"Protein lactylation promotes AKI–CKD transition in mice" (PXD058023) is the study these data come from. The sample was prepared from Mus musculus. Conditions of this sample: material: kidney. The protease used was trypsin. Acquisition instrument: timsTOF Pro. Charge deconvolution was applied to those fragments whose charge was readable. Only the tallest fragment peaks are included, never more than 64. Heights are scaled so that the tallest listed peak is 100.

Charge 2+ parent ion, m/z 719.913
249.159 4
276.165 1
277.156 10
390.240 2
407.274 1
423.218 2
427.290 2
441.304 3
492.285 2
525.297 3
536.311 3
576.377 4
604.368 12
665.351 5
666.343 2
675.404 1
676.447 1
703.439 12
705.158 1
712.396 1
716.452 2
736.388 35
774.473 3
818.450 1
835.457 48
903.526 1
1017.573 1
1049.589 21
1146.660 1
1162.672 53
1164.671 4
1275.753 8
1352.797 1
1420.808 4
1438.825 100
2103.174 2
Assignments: 536.31 (y4) | 665.35 (y5) | 736.39 (y6) | 835.46 (y7) | 1049.59 (y8) | 525.30 (y8++) | 1162.67 (y9) | 1275.75 (y10) | 277.16 (b2) | 390.24 (b3) | 604.37 (b4) | 703.44 (b5) | 774.47 (b6) | 903.53 (b7) | 249.16 (a2) | 576.38 (a4) | 1438.83 (precursor) | 427.29 (int. LK[+86.0368]V) | 441.30 (int. LLK[+86.0368])
Ranking: {"YLLK[+86.0368]VAELFEK": "90%"}
Modified residues: hydroxyisobutyrylation on K4
Formula: C70H111N13O19
Theoretical neutral mass: 1437.8119 Da
Matched intensity: 92%
From protein: Sorting nexin-5 (Snx5, Q9D8U8)
Location: 265-275
Species: Mus musculus
Precursor neutral mass: 1437.811 Da
Order not shown by the fragments: L8-K11